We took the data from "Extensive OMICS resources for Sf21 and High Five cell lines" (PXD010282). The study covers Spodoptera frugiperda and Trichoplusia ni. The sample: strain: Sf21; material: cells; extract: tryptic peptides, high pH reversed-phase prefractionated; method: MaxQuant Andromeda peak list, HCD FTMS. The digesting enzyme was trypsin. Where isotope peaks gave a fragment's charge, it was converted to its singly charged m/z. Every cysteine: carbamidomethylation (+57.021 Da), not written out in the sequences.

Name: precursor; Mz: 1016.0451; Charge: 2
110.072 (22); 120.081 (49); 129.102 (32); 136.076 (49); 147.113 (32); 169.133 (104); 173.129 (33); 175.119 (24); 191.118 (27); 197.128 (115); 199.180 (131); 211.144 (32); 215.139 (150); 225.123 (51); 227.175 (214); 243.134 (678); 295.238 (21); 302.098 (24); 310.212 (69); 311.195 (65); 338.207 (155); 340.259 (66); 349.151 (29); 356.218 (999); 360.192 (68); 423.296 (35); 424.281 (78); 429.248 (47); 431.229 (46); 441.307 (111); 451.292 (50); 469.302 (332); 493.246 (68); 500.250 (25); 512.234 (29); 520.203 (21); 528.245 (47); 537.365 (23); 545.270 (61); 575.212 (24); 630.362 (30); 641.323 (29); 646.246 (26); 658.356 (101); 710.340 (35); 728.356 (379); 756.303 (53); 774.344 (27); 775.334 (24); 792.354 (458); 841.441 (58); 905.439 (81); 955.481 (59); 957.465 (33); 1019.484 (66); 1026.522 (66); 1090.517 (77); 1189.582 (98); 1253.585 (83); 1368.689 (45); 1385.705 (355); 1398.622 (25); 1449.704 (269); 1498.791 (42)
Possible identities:
1. ELIILPVYANLPSDM(ox)QAK: 0.99
PTMs: oxidation on M15
Error: -0.1 ppm
Cleavages seen: 11 of 17
Observed mass: 2030.076 Da
Fragment matches:
| m/z | ion |
|---|---|
| 129.102 | y1-H2O |
| 136.076 | imm. Y |
| 147.113 | y1 |
| 169.133 | int PV-CO |
| 197.128 | int PV |
| 199.180 | int LI-CO |
| 211.144 | int LP |
| 215.139 | a2 |
| 225.123 | b2-H2O |
| 227.175 | int LI |
| 243.134 | b2 |
| 310.212 | int LPV |
| 338.207 | b3-H2O |
| 340.259 | int LII |
| 349.151 | int YAN |
| 356.218 | b3 |
| 360.192 | int PVY |
| 423.296 | int ILPV |
| 429.248 | y4-CH4SO |
| 431.229 | int PVYA |
| 441.307 | a4 |
| 451.292 | b4-H2O |
| 469.302 | b4 |
| 493.246 | y4 |
| 545.270 | int PVYAN |
| 575.212 | int PSDM(ox)Q |
| 646.246 | int PSDM(ox)QA |
| 658.356 | int PVYANL |
| 728.356 | y7-CH4SO |
| 774.344 | y7-H2O |
| 775.334 | y7-NH3 |
| 792.354 | y7 |
| 841.441 | y8-CH4SO |
| 905.439 | y8 |
| 955.481 | y9-CH4SO |
| 1019.484 | y9 |
| 1026.522 | y10-CH4SO |
| 1090.517 | y10 |
| 1189.582 | y11-CH4SO |
| 1253.585 | y11 |
| 1385.705 | y13-CH4SO |
| 1449.704 | y13 |
| 1498.791 | y14-CH4SO |